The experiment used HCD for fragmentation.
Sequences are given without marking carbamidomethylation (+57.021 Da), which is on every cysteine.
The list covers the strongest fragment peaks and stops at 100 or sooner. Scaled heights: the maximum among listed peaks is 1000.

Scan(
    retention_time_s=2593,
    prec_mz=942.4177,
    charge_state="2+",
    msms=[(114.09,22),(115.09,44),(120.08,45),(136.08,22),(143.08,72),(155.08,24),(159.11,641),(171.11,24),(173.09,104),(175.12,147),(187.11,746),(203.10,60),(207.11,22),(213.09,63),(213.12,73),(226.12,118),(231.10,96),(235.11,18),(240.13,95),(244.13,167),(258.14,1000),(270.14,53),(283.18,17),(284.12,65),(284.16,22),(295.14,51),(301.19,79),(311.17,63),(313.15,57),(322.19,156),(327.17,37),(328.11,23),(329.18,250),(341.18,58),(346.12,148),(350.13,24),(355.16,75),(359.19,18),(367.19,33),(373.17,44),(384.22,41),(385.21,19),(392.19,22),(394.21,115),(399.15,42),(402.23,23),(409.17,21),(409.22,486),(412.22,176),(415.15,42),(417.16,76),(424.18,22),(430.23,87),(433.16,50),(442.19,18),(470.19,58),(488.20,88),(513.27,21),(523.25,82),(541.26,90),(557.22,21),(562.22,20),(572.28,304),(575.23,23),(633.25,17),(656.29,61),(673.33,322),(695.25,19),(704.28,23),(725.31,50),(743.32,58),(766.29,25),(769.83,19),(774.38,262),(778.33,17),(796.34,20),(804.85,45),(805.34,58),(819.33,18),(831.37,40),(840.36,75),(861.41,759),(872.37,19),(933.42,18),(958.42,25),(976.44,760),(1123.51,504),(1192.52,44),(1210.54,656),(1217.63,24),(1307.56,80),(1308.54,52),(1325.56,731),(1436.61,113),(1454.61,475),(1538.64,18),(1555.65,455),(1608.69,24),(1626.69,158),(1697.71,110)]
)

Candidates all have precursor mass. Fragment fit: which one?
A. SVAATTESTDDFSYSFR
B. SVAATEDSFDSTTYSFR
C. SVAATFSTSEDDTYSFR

B. How many b and y ions match? 13 for A, 19 for B and 15 for C.

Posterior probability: 99%
Assignments:
- 175.12: y1
- 322.19: y2
- 409.22: y3
- 572.28: y4
- 673.33: y5
- 774.38: y6
- 861.41: y7
- 976.44: y8
- 1123.51: y9
- 1210.54: y10
- 1325.56: y11
- 1454.61: y12
- 1555.65: y13
- 778.33: y13++
- 1626.69: y14
- 187.11: b2
- 258.14: b3
- 329.18: b4
- 430.23: b5
- 392.19: y3-NH3
- 958.42: y8-H2O
- 1192.52: y10-H2O
- 1307.56: y11-H2O
- 1308.54: y11-NH3
- 1436.61: y12-H2O
- 1538.64: y13-NH3
- 1608.69: y14-H2O
- 804.85: y14-H2O++
- 805.34: y14-NH3++
- 840.36: y15-H2O++
- 240.13: b3-H2O
- 311.17: b4-H2O
- 412.22: b5-H2O
- 541.26: b6-H2O
- 656.29: b7-H2O
- 743.32: b8-H2O
- 159.11: a2
- 301.19: a4
- 402.23: a5
- 933.42: prec-H2O++
- 115.09: internal AA-CO
- 143.08: internal AA
- 155.08: internal AT-H2O
- 171.11: internal VA
- 173.09: internal AT
- 203.10: internal TT
- 207.11: internal SF-CO
- 213.09: internal TE-H2O
- 226.12: internal AAT-H2O
- 231.10: internal TE
- 235.11: internal SF
- 244.13: internal AAT
- 328.11: internal TED-H2O
- 346.12: internal TED
- 350.13: internal DSF
- 373.17: internal AATE
- 417.16: internal ATED
- 433.16: internal TEDS
- 120.08: immonium F
- 136.08: immonium Y